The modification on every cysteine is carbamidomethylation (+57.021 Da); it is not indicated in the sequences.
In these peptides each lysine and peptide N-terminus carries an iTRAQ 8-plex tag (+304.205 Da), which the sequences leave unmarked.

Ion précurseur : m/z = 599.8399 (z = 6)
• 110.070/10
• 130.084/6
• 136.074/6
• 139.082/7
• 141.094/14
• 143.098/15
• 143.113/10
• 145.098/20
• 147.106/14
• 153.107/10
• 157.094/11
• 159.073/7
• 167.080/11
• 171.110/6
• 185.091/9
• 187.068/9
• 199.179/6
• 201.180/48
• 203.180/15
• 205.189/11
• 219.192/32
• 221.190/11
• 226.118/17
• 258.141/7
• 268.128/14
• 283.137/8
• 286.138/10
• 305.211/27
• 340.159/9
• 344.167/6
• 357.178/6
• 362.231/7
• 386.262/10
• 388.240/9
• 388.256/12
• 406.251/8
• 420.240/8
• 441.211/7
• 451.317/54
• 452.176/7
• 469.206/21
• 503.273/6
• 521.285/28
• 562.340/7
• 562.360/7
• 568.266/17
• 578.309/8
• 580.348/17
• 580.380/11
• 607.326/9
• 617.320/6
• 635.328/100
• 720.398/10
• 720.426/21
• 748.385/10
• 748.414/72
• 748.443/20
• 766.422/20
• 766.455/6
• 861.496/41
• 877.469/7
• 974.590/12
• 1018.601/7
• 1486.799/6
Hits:
1. TDGGILLPSTAQTKPQGGEVVAVGEEK	90%
Explained intensity: 44%
Fragment annotation: 268.13 internal PST-H2O, 286.14 internal PST, 305.21 whole tag, 340.16 internal PQGG, 357.18 internal PSTA, 451.32 y1, 469.21 internal PQGGE, 503.27 b2-H2O, 521.29 b2, 578.31 b3, 617.32 b4-H2O, 635.33 b4, 748.41 b5, 766.42 y4, 861.50 b6, 974.59 b7

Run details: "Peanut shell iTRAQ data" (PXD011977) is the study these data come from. Species sampled: Arachis hypogaea. Experimental condition: run type: fraction series; material: shell; extract: high-pH reversed-phase peptide fraction; itraq channels: mixed treatment conditions. Protein cleavage by trypsin. The instrument used was TripleTOF 5600.